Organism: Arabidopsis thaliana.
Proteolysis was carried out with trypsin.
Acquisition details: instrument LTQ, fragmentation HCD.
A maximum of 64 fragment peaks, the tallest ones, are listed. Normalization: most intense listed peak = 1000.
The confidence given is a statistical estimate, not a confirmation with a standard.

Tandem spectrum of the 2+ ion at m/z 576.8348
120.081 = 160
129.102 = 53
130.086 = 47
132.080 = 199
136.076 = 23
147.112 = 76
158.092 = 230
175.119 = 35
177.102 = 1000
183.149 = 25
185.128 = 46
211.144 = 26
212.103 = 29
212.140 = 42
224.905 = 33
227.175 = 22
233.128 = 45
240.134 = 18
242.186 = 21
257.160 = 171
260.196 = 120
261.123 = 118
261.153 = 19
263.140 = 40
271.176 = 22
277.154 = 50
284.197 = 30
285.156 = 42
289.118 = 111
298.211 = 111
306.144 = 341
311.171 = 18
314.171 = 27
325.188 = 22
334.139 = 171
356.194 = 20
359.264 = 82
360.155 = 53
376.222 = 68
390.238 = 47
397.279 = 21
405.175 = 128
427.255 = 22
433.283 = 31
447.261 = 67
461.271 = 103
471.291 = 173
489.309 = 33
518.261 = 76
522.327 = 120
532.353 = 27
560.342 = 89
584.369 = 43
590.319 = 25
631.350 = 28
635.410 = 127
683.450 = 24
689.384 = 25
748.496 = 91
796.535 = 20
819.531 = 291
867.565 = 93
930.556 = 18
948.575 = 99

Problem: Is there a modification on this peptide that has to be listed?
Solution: Yes. What should be reported: carbamidomethylation on the N-terminus.

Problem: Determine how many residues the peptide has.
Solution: 9 residues long.

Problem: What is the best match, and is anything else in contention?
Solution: (cam)-FEAIIYVLK
How sure: probable, 85%
Alternatives: something else - unlikely, 15%

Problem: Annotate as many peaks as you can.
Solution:
| m/z | ion |
|---|---|
| 120.081 | immonium F |
| 129.102 | y_1-18 |
| 130.086 | y_1-17 |
| 136.076 | immonium Y |
| 147.112 | y_1 |
| 177.102 | a_1 |
| 185.128 | int(AI) |
| 227.175 | int(II) |
| 242.186 | y_2-18 |
| 260.196 | y_2 |
| 263.140 | int(YV) |
| 277.154 | int(IY) |
| 298.211 | int(AII) |
| 306.144 | a_2 |
| 314.171 | int(EAI) |
| 334.139 | b_2 |
| 359.264 | y_3 |
| 376.222 | int(IYV) |
| 390.238 | int(IIY) |
| 405.175 | b_3 |
| 427.255 | int(EAII) |
| 461.271 | int(AIIY) |
| 489.309 | int(IIYV) |
| 518.261 | b_4 |
| 522.327 | y_4 |
| 635.410 | y_5 |
| 748.496 | y_6 |
| 819.531 | y_7 |
| 930.556 | y_8-18 |
| 948.575 | y_8 |

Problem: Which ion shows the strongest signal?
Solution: The ion observed at m/z 177.102 is a_1. It represents the first residue (F), charge 1+, minus CO.